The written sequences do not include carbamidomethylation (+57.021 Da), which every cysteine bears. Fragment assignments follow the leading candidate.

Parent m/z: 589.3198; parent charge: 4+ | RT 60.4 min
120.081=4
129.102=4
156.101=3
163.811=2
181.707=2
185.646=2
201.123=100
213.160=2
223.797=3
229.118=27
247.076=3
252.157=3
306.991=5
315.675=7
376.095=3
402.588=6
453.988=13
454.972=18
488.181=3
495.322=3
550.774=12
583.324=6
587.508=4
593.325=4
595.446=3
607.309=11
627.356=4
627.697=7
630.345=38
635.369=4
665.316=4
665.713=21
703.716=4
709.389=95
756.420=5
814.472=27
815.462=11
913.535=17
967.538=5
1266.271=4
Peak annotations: {"y5": 630.35, "y5^2+": 315.68, "y7": 814.47, "y8": 913.54, "y16^3+": 627.36, "y17^3+": 665.71, "y18^3+": 709.39, "b2": 229.12, "y1-H2O": 129.10, "a2": 201.12, "LV internal": 213.16, "MD internal": 247.08}
Assignment: DIMDLKQELQNLVAIPEKEK - high
PTMs: none
Formula: C103H176N26O34S
Theoretical neutral mass: 2353.2563 Da
Precursor mass error: -2.6 ppm
Share of listed intensity explained: 69%
Cleavages seen: 6 of 19
From protein: bMERB domain-containing protein 1 (BMERB1, Q96MC5)
Organism: Homo sapiens
Residues the ladder does not order: D1-I2, L5-L12, A14-I15, P16-K20

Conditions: The sample was sourced from Homo sapiens. For digestion, trypsin was used. These are HCD spectra.